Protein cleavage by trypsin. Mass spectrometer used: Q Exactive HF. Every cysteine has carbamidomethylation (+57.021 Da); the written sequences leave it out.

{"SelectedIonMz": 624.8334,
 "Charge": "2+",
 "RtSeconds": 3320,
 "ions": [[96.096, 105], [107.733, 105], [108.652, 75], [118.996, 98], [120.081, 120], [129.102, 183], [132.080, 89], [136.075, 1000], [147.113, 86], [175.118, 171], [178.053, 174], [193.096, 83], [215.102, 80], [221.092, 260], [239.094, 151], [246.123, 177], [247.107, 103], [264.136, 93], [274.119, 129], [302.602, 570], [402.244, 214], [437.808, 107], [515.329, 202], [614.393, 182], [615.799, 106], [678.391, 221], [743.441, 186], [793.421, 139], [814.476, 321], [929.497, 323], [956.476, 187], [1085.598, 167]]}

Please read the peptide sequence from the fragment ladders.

The 2+ precursor ion, m/z 624.8334, has neutral mass 1247.652 Da.

Stepping through the y ions from the C-terminus, beginning from water plus a proton (19.018):
y1 175.118: +156.100 = R
y3 402.244: +227.126 = possibly A + R, or L/I + N, or Q + V
y4 515.329: +113.085 = L/I
y5 614.393: +99.064 = V
y6 743.441: +129.048 = E
y7 814.476: +71.035 = A
y8 929.497: +115.021 = D
y 1085.598: +156.101 = possibly R, or G + V
Remainder from the last y ion to MH+: 163.06 = Y

These steps get as far as Y(156.101 Da)DAEVL(227.126 Da)R, leaving the gaps open. Each L may be isoleucine.

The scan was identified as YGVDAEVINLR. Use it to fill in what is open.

- GV: calculated 156.090, observed 156.101
- NL: calculated 227.127, observed 227.126
The peptide's calculated mass is 1247.651 Da.

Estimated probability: 0.99
What each peak is:
  136.075 imm(Y)
  175.118 y1
  193.096 a2
  215.102 int. VD
  221.092 b2
  402.244 y3
  515.329 y4
  614.393 y5
  743.441 y6
  814.476 y7
  929.497 y8
  1085.598 y10